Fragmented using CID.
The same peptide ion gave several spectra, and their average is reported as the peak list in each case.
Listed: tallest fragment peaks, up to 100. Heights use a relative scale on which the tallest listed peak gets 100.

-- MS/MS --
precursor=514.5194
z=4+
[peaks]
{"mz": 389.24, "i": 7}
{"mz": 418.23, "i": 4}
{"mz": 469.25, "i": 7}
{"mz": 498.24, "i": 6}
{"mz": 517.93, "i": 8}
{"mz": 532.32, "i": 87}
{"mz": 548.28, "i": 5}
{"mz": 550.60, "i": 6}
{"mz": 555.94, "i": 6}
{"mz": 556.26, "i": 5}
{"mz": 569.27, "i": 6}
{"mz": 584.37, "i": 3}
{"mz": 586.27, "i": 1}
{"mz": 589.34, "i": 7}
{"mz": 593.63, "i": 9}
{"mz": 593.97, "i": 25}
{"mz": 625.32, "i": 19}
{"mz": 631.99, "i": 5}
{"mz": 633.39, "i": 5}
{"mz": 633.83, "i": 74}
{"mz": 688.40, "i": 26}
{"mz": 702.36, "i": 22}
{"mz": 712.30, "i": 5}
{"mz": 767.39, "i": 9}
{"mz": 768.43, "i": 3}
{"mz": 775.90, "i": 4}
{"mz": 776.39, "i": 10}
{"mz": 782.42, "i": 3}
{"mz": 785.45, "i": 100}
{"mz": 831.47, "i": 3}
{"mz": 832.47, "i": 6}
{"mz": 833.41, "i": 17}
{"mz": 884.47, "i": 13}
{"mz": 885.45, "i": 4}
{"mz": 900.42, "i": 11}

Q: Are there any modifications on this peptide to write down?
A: No, there is none to report.

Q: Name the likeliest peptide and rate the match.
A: YLLDFHPLRPSFADHAR
ID confidence: very strong, 99%
Other contenders: none found

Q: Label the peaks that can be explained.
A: b10(3+) (418.23), y4 (498.24), y14(3+) (555.94), y5 (569.27), y15(3+) (593.63), y11-NH3(2+) (625.32), y11(2+) (633.83), y12(2+) (702.36), y13-NH3(2+) (767.39), y13(2+) (775.90), y14(2+) (833.41), y8 (900.42)

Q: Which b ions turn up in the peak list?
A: b10.